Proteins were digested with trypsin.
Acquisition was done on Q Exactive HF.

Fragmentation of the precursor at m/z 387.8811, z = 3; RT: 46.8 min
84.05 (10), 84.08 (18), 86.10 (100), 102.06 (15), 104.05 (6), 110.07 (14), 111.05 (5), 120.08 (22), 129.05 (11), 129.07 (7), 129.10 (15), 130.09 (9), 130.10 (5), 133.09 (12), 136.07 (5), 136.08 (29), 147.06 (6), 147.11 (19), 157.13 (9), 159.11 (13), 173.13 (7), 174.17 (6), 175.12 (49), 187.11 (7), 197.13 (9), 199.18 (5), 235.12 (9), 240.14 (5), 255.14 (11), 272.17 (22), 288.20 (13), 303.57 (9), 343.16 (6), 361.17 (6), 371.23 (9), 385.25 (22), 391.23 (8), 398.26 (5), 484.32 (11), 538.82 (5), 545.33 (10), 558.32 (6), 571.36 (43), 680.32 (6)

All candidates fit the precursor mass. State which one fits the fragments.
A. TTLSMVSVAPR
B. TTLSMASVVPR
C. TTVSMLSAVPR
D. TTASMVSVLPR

Answer: D

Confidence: 0.99
Fragment matches:
mz,ion
86.10,imm L/I
104.05,imm M
159.11,VS-CO internal
175.12,y_1+
187.11,VS internal
255.14,y_2-NH3+
272.17,y_2+
343.16,b_4-H2O+
361.17,b_4+
385.25,y_3+
484.32,y_4+
571.36,y_5+